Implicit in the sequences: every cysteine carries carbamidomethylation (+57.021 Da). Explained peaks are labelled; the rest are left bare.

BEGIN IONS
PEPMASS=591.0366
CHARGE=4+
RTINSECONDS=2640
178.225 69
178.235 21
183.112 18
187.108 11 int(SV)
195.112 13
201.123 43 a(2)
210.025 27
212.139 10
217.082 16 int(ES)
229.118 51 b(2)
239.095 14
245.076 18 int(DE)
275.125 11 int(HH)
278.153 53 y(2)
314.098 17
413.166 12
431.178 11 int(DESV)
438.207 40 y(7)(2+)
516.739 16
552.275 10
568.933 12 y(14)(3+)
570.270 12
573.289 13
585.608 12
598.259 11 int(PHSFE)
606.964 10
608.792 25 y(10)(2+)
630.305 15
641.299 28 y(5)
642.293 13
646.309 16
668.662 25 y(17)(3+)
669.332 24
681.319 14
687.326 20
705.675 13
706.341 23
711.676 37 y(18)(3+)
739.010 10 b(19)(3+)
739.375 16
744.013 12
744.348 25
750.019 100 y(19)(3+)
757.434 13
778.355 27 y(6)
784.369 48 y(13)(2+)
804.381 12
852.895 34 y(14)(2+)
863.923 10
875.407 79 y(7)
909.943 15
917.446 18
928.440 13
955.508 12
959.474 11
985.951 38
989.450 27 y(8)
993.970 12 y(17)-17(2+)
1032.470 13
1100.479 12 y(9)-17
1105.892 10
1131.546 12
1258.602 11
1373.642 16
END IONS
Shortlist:
- IDESVLHHVDVQNPHSFEMK	confident, 99%
Theoretical neutral mass: 2360.1219 Da; Precursor mass error: -2.0 ppm; Intensity explained: 53%; Bond coverage: 12 of 19; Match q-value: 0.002; Residues whose order the peaks leave open: S4-L6, H8-D10, V11-Q12, S16-E18

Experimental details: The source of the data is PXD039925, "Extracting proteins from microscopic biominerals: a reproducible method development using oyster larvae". Sample source (organism): Magallana hongkongensis. Recorded for this sample: material: larval shell; time: larva. The peptides come from proteins digested with trypsin. Fragmentation was carried out by HCD, with Orbitrap Fusion Lumos as the instrument.